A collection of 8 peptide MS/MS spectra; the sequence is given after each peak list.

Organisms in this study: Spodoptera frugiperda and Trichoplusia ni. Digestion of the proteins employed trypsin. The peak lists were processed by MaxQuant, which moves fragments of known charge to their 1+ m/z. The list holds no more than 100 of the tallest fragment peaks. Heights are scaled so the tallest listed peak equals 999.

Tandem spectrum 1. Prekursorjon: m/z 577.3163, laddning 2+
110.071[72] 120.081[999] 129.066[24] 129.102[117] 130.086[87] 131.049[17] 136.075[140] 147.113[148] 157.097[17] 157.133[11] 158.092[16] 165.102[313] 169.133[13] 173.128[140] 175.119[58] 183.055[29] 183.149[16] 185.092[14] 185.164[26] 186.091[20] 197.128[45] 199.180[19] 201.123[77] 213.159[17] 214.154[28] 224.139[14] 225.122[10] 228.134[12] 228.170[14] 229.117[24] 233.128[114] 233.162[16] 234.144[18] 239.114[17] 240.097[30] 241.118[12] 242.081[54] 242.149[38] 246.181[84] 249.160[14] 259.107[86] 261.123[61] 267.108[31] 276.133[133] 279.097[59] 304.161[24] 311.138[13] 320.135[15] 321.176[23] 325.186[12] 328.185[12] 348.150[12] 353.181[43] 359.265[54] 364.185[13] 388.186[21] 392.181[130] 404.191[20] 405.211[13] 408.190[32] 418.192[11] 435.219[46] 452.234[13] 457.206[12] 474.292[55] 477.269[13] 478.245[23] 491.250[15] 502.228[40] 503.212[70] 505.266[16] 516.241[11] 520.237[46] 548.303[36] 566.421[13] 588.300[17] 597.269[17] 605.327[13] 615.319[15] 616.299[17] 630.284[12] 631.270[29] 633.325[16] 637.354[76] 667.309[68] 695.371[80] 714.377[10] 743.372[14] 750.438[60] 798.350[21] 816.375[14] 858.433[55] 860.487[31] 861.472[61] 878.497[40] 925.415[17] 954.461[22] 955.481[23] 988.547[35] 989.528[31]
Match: FQQLYDIVK
Confidence: secure
Precursor error: +0.1 ppm
Intensity explained: 55%
Neutral mass: 1152.618 Da
Order not fixed by the main ion series: F1-Q2
Peak labels:
- y1, 147.113
- y2, 246.181
- y3, 359.265
- y4, 474.292
- y5, 637.354
- y6, 750.438
- y7, 878.497
- b2, 276.133
- b3, 404.191
- y1-H2O, 129.102
- y1-NH3, 130.086
- y2-H2O, 228.170
- y7-H2O, 860.487
- y7-NH3, 861.472
- y8-H2O, 988.547
- b2-NH3, 259.107
- IV-CO internal, 185.164
- DI-CO internal, 201.123
- IV internal, 213.159
- QL-CO internal, 214.154
- DI internal, 229.117
- QL internal, 242.149
- YD internal, 279.097
- DIV internal, 328.185
- LYD internal, 392.181
- QLY internal, 405.211
- YDIV internal, 491.250
- LYDI internal, 505.266
- QLYD internal, 520.237
- imm F, 120.081
- imm Y, 136.075

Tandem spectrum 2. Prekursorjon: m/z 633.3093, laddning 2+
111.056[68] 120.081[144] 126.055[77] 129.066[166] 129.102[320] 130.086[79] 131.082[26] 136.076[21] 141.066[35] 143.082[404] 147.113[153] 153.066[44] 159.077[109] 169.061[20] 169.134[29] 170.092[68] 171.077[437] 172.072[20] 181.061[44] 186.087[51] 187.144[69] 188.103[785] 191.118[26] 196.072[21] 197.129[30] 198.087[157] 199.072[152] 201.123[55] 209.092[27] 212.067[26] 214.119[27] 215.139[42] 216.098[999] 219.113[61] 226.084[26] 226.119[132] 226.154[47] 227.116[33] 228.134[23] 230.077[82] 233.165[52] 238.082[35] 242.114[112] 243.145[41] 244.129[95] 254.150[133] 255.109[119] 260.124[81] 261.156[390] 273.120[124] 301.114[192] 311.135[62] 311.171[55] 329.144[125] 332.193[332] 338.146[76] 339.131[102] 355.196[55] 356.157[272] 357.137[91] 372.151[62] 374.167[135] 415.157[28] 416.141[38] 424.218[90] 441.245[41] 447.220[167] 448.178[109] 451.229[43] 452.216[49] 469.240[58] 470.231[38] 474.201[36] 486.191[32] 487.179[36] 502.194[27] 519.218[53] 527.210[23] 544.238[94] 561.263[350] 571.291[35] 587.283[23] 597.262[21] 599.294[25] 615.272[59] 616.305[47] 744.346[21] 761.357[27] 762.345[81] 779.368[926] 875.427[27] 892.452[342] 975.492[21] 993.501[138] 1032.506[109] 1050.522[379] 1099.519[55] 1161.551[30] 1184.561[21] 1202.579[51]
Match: NTGTLFANDANK
Confidence: secure
Precursor error: -0.6 ppm
Intensity explained: 71%
Neutral mass: 1264.604 Da
Order not fixed by the main ion series: N1-T2, F6-A7
Peak labels:
- y1, 147.113
- y2, 261.156
- y3, 332.193
- y4, 447.220
- y5, 561.263
- y7, 779.368
- y8, 892.452
- y9, 993.501
- y10, 1050.522
- b2, 216.098
- b3, 273.120
- b4, 374.167
- y1-H2O, 129.102
- y1-NH3, 130.086
- y2-H2O, 243.145
- y2-NH3, 244.129
- y5-NH3, 544.238
- y6-NH3, 615.272
- y7-H2O, 761.357
- y7-NH3, 762.345
- y8-NH3, 875.427
- y9-H2O, 975.492
- y10-H2O, 1032.506
- b2-H2O, 198.087
- b2-NH3, 199.072
- b3-H2O, 255.109
- b4-H2O, 356.157
- b4-NH3, 357.137
- b5-H2O, 469.240
- b6-H2O, 616.305
- a2, 188.103
- TG-CO internal, 131.082
- TG-H2O internal, 141.066
- TG internal, 159.077
- AN internal, 186.087
- TL-CO internal, 187.144
- FA-CO internal, 191.118
- TL-H2O internal, 197.129
- TL internal, 215.139
- FA internal, 219.113
- ND internal, 230.077
- TGT-H2O internal, 242.114
- TGT internal, 260.124
- AND internal, 301.114
- ANDA internal, 372.151
- NDAN internal, 415.157
- imm F, 120.081

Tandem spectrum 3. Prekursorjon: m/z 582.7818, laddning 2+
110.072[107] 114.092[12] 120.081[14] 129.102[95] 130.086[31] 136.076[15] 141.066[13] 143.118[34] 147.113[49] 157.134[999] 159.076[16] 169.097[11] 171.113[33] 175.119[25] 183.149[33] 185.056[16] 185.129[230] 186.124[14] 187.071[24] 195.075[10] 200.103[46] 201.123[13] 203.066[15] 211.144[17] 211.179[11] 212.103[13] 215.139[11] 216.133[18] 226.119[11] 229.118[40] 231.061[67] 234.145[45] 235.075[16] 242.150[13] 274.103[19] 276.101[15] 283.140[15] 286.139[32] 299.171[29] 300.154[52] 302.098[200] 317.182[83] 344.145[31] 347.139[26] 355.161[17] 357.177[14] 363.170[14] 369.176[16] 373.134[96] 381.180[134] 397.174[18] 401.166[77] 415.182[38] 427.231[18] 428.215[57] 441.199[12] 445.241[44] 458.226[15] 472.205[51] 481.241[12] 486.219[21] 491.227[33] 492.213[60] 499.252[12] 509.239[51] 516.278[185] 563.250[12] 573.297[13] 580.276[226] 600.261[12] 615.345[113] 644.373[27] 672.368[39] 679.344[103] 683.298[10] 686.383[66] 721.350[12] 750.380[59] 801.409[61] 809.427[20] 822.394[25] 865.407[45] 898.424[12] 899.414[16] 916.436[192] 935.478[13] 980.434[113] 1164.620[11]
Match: AIDDAVAQM[+15.9949]SK
Confidence: secure
Precursor error: -0.2 ppm
Intensity explained: 82%
Neutral mass: 1163.549 Da
Order not fixed by the main ion series: A1-I2
Peak labels:
- y1, 147.113
- y2, 234.145
- y3, 381.180
- y4, 509.239
- y5, 580.276
- y6, 679.344
- y7, 750.380
- y8, 865.407
- y9, 980.434
- b2, 185.129
- b3, 300.154
- b4, 415.182
- b5, 486.219
- y1-H2O, 129.102
- y1-NH3, 130.086
- y2-H2O, 216.133
- y3-CH4SO, 317.182
- y3-H2O, 363.170
- y4-CH4SO, 445.241
- y4-H2O, 491.227
- y4-NH3, 492.213
- y5-CH4SO, 516.278
- y5-NH3, 563.250
- y6-CH4SO, 615.345
- y7-CH4SO, 686.383
- y8-CH4SO, 801.409
- y9-CH4SO, 916.436
- b4-H2O, 397.174
- a2, 157.134
- a5, 458.226
- AV-CO internal, 143.118
- DA-CO internal, 159.076
- AV internal, 171.113
- DA internal, 187.071
- AQ internal, 200.103
- ID-CO internal, 201.123
- DD-CO internal, 203.066
- ID internal, 229.118
- DD internal, 231.061
- M[+15.9949]S internal, 235.075
- AVA internal, 242.150
- QM[+15.9949] internal, 276.101
- DAV internal, 286.139
- VAQ internal, 299.171
- DDA internal, 302.098
- IDD internal, 344.145
- AQM[+15.9949] internal, 347.139
- DAVA internal, 357.177
- DDAV internal, 401.166

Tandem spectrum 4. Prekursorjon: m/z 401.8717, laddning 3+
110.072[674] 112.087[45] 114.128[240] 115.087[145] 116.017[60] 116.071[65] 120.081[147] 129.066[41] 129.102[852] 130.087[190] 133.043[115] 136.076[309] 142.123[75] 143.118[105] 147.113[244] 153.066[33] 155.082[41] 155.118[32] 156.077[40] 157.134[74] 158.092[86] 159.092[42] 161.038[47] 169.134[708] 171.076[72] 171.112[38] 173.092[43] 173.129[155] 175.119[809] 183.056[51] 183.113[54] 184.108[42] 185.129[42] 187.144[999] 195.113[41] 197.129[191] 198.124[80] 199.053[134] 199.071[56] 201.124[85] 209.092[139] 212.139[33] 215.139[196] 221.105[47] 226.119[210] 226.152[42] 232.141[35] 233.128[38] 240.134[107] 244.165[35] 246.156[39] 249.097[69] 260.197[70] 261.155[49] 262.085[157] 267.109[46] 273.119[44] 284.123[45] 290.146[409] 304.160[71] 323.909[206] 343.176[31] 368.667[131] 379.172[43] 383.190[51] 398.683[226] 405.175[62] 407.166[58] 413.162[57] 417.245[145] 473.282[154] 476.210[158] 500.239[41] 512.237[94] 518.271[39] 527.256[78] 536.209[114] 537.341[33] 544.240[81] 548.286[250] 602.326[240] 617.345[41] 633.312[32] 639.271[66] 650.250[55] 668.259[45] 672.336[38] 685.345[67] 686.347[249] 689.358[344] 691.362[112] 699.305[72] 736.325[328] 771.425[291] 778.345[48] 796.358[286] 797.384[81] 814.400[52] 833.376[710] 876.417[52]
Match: LEKPPYADDR
Confidence: secure
Precursor error: +0.1 ppm
Intensity explained: 24%
Neutral mass: 1202.593 Da
Order not fixed by the main ion series: L1-K3
Peak labels:
- y1, 175.119
- y2, 290.146
- y3, 405.175
- y4, 476.210
- y5, 639.271
- y6, 736.325
- y6^2, 368.667
- y7, 833.376
- y1-NH3, 158.092
- y2-NH3, 273.119
- a2, 215.139
- PPYAD internal, 544.240
- imm R-NH3, 112.087
- imm Y, 136.076

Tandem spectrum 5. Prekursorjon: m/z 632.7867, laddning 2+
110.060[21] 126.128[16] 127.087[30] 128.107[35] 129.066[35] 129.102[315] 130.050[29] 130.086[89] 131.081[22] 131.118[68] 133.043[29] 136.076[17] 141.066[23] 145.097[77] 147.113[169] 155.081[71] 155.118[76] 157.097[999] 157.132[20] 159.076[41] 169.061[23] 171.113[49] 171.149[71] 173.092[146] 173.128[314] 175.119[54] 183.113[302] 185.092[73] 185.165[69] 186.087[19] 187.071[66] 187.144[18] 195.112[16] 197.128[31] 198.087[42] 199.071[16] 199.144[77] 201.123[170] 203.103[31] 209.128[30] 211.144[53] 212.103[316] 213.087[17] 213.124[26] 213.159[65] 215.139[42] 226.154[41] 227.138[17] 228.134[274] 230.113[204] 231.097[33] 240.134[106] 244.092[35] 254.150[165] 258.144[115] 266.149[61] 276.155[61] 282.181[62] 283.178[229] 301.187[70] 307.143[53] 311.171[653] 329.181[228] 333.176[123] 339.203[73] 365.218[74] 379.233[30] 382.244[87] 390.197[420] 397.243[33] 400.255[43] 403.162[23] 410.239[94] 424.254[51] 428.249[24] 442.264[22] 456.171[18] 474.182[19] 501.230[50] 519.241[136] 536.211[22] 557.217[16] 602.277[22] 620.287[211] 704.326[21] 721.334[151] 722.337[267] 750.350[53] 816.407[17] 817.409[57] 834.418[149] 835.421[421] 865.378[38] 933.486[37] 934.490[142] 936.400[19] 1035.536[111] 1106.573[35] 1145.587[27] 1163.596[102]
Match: IC[+57.0215]EINVNDC[+57.0215]K
Confidence: probable
Precursor error: +0.1 ppm
Intensity explained: 7%
Neutral mass: 1263.559 Da
Order not fixed by the main ion series: I1-E3, I4-V6, N7-D8
Peak labels:
- y1, 147.113
- y2, 307.143
- y4, 536.211
- b3, 403.162
- y1-H2O, 129.102
- y1-NH3, 130.086
- imm C(cam), 133.043

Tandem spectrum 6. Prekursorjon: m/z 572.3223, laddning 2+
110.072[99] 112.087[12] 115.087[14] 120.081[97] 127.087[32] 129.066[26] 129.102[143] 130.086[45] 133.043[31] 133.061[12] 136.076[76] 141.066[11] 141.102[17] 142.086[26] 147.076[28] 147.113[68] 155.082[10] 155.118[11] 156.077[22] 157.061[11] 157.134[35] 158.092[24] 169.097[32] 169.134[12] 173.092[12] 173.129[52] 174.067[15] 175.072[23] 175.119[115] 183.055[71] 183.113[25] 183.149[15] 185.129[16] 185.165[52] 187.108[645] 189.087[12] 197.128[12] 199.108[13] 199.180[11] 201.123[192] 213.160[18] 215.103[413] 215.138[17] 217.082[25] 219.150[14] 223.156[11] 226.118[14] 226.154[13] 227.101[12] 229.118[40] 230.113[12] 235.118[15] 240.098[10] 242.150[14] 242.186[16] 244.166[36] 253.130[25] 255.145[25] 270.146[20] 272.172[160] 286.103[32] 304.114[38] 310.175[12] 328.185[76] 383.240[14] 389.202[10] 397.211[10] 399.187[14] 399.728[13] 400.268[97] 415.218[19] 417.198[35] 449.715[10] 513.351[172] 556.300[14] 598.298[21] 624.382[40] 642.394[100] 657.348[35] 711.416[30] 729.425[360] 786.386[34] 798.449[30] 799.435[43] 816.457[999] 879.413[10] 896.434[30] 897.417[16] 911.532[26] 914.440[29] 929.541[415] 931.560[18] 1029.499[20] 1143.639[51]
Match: DVISSEIKPR
Confidence: secure
Precursor error: +0.4 ppm
Intensity explained: 75%
Neutral mass: 1142.630 Da
Order not fixed by the main ion series: D1-V2
Peak labels:
- y1, 175.119
- y2, 272.172
- y3, 400.268
- y4, 513.351
- y5, 642.394
- y6, 729.425
- y7, 816.457
- y8, 929.541
- b2, 215.103
- b3, 328.185
- b4, 415.218
- y1-NH3, 158.092
- y2-NH3, 255.145
- y3-NH3, 383.240
- y5-H2O, 624.382
- y6-H2O, 711.416
- y7-H2O, 798.449
- y7-NH3, 799.435
- y7-H2O^2, 399.728
- y8-H2O, 911.532
- b3-H2O, 310.175
- b4-H2O, 397.211
- a2, 187.108
- parent, 1143.639
- SS-CO internal, 147.076
- SS-H2O internal, 157.061
- IS-CO internal, 173.129
- SS internal, 175.072
- IS-H2O internal, 183.113
- VI-CO internal, 185.165
- SE-CO internal, 189.087
- IS internal, 201.123
- VI internal, 213.160
- SE internal, 217.082
- KP internal, 226.154
- IK internal, 242.186
- SSE-H2O internal, 286.103
- SSE internal, 304.114
- ISSE internal, 417.198
- imm R-NH3, 112.087

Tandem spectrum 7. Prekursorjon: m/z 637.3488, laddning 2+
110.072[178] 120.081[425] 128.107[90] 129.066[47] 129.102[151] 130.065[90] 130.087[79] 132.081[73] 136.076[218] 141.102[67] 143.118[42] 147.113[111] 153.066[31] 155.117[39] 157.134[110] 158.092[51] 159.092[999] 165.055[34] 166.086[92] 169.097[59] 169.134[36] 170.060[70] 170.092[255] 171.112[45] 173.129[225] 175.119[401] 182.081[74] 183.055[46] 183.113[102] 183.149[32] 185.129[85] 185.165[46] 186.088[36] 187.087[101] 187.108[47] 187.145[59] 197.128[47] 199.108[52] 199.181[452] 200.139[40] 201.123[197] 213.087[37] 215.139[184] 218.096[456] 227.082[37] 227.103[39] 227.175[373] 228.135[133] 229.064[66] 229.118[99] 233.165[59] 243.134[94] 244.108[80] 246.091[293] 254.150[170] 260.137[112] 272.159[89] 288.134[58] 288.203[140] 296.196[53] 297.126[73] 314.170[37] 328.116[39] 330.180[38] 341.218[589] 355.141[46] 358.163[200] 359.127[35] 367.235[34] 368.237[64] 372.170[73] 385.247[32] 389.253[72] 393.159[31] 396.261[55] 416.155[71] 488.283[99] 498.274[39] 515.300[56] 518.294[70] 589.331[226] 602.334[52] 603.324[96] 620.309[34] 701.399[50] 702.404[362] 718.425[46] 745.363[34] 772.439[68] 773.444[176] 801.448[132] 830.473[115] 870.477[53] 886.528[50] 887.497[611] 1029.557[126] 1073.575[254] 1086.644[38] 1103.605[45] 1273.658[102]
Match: VTWGQLAETLR
Confidence: secure
Precursor error: +0.3 ppm
Intensity explained: 29%
Neutral mass: 1272.683 Da
Order not fixed by the main ion series: V1-T2, Q5-L6
Peak labels:
- y1, 175.119
- y2, 288.203
- y3, 389.253
- y4, 518.294
- y5, 589.331
- y7, 830.473
- y8, 887.497
- y9, 1073.575
- b2, 201.123
- y1-NH3, 158.092
- y8-NH3, 870.477
- b2-H2O, 183.113
- a2, 173.129
- LAE internal, 314.170
- WGQ internal, 372.170
- imm W, 159.092

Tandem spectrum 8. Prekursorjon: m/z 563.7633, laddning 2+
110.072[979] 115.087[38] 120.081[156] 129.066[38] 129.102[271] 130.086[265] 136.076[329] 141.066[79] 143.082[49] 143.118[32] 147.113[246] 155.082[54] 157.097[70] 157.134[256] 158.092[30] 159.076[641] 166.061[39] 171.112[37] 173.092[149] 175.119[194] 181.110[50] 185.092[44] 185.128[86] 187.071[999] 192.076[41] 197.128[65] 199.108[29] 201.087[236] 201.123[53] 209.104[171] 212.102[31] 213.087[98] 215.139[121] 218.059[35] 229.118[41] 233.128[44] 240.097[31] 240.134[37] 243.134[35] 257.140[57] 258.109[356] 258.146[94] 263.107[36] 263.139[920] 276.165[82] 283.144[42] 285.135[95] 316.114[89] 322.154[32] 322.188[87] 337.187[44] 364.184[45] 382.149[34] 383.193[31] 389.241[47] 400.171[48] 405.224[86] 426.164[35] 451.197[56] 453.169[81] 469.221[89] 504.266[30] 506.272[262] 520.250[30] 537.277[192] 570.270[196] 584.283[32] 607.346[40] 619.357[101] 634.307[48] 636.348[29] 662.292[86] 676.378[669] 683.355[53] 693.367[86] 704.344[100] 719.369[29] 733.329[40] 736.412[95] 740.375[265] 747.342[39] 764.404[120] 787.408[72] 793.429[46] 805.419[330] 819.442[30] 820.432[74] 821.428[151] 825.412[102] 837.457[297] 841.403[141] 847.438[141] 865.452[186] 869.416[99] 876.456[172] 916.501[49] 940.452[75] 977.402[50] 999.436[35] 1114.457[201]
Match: DAAEGLTFM[+15.9949]R
Confidence: secure
Precursor error: -0.4 ppm
Intensity explained: 36%
Neutral mass: 1125.512 Da
Order not fixed by the main ion series: D1-A2
Peak labels:
- y1, 175.119
- y2, 322.154
- y3, 469.221
- y4, 570.270
- y5, 683.355
- y6, 740.375
- y7, 869.416
- y8, 940.452
- b2, 187.071
- b3, 258.109
- y1-NH3, 158.092
- y3-CH4SO, 405.224
- y4-CH4SO, 506.272
- y5-CH4SO, 619.357
- y6-CH4SO, 676.378
- y7-CH4SO, 805.419
- y8-CH4SO, 876.456
- b3-H2O, 240.097
- b5-H2O, 426.164
- a2, 159.076
- imm F, 120.081